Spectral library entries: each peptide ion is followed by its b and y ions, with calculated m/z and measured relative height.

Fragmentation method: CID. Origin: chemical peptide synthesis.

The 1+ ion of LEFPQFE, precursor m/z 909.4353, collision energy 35
295.129; 1 y2
390.202; 2 b3
520.240; 100 y4
615.314; 10 b5
667.309; 63 y5
762.382; 52 b6

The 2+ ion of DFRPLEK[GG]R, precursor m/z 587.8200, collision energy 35
417.257; 11 y2
419.204; 2 b3
456.772; 2 y6(2+)
530.307; 100 y7(2+)
756.436; 7 y5
758.383; 7 b6

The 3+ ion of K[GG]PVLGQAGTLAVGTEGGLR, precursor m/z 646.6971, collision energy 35
276.679; 2 b4(2+)
288.203; 4 y2
340.198; 1 b2
345.224; 8 y3
369.219; 3 b6(2+)
394.717; 3 y8(2+)
402.246; 32 y4
404.737; 3 b7(2+)
430.235; 4 y9(2+)
433.248; 3 b8(2+)
439.266; 2 b3
483.772; 5 b9(2+)
486.777; 6 y10(2+)
531.289; 55 y5
537.301; 14 y11(2+)
540.314; 27 b10(2+)
552.350; 10 b4
565.812; 3 y12(2+)
575.833; 44 b11(2+)
601.330; 8 y13(2+)
609.372; 12 b5
625.367; 100 b12(2+)
632.336; 37 y6
665.360; 3 y14(2+)
689.358; 89 y7
704.401; 18 b14(2+)
737.430; 5 b6
750.412; 3 y16(2+)
768.923; 51 b15(2+)
788.426; 40 y8
797.433; 21 b16(2+)
799.947; 4 y17(2+)
808.468; 5 b7
825.944; 12 b17(2+)
848.473; 9 y18(2+)
859.463; 25 y9
865.489; 5 b8
882.486; 21 b18(2+)
966.537; 3 b9
972.547; 2 y10
1073.595; 10 y11
1079.621; 4 b10
1150.658; 4 b11

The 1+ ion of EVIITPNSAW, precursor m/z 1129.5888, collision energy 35
342.202; 1 b3
455.286; 2 b4
477.209; 1 y4
556.334; 11 b5
574.262; 100 y5
653.387; 3 b6
675.310; 52 y6
767.430; 2 b7
788.394; 20 y7
854.462; 8 b8
901.478; 12 y8
925.499; 56 b9

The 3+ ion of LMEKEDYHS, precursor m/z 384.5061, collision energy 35
245.132; 8 b2
316.160; 2 b5(2+)
373.673; 15 b6(2+)
389.672; 2 y6(2+)
406.172; 6 y3
454.193; 79 y7(2+)
502.269; 3 b4
519.714; 100 y8(2+)
523.734; 2 b8(2+)
650.242; 2 y5

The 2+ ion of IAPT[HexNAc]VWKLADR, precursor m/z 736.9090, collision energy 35
361.183; 2 y3
474.267; 6 y4
500.279; 1 b7(2+)
596.322; 2 y8(2+)
602.362; 5 y5
644.848; 100 y9(2+)
680.367; 7 y10(2+)
685.377; 1 b5
788.441; 9 y6
887.510; 4 y7
1288.690; 4 y9
1298.699; 4 b10